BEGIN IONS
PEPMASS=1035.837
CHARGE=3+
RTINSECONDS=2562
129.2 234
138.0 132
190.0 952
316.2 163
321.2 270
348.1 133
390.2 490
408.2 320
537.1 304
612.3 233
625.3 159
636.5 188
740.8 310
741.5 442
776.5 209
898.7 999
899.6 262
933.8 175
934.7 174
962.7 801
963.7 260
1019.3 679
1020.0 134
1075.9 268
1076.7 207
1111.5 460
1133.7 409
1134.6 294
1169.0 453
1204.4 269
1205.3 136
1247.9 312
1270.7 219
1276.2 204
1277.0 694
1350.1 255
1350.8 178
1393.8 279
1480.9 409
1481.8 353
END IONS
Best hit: [+42.0106]-M[+15.9949]MSFGSADALLGAPFAPLHGGGSLHYSLSR
Confidence: more likely than not, 80%
Not ruled out: [+42.0106]-MM[+15.9949]SFGSADALLGAPFAPLHGGGSLHYSLSR [less likely, 20%]
Too few site-determining ions to place the modification firmly.
Protein match: Neurofilament heavy polypeptide (Nefh, P19246); Position in protein: 1-30; Precursor neutral mass: 3104.489 Da
Interpreted peaks, taking the likeliest candidate:
y5 625.3
y10 1076.7
y11 +G 1133.7
y12 +H 1270.7
y14 +PL 1480.9
y15²⁺ +A 776.5
y17²⁺ +PF 898.7
y20²⁺ +LGA 1019.3
y21²⁺ +L 1075.9
y22²⁺ +A 1111.5
y23²⁺ +D 1169.0
y24²⁺ +A 1204.4
y25²⁺ +S 1247.9
y26²⁺ +G 1276.2
y27²⁺ +F 1350.1
b1 +[+42.0106]-M[+15.9949] 190.0
b2 +M 321.2
b3 +S 408.2
b5 +FG 612.3
b3-H2O 390.2
y14²⁺ or y22³⁺ 740.8
y19²⁺ or y8 962.7
y11 isotope 1134.6
y14 isotope 1481.8

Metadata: The sample was prepared from Mus musculus. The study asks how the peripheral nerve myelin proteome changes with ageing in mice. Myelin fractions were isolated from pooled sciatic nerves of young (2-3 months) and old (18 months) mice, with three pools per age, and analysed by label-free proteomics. Recorded for this sample: strain: C57BL/6J; material: sciatic nerve myelin fraction (pooled nerves); extract: myelin isolated by sucrose gradient ultracentrifugation. Digested with trypsin. Spectra from Orbitrap Fusion Lumos, fragmentation method HCD. Fragment m/z values are accurate only to about 0.5.